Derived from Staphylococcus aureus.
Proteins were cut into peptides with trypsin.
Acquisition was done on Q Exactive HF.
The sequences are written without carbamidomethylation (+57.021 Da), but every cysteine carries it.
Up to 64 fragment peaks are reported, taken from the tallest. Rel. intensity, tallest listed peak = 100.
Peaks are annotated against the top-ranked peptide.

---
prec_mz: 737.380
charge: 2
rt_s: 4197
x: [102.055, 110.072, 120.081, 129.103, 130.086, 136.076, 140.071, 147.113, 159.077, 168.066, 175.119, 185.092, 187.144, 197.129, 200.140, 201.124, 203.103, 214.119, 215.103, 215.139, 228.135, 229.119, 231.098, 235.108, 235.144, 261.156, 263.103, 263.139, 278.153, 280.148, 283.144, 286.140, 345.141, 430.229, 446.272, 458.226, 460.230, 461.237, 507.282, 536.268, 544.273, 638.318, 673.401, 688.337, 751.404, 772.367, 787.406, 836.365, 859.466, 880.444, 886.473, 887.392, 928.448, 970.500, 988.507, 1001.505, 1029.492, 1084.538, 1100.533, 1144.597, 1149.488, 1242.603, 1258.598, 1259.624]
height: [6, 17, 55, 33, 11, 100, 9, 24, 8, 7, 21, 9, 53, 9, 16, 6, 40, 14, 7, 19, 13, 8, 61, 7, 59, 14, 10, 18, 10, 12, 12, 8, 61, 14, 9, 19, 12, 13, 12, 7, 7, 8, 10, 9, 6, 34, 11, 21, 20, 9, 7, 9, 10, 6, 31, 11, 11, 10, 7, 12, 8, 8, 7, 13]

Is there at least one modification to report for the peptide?
Modified: yes (deamidation on Q8).

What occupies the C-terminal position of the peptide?
That is arginine (R).

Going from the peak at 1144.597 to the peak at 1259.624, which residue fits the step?
The observed gap, 115.027, agrees with the residue mass of aspartate (D), 115.027.

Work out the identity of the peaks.
175.119  y1 +R
446.272  y4 +GIT
673.401  y6 +VQ
859.466  y8 +GQ(+0.98)
988.507  y9 +E
1144.597  y11 +GV
1259.624  y12 +D
215.139  b2 +TL
970.500  y9-H2O
1242.603  y12-NH3
197.129  b2-H2O
187.144  a2
286.140  internal LDG
102.055  immonium E

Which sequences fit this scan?
TLDGVEGQ(+0.98)VQGITR
Est. probability: 0.95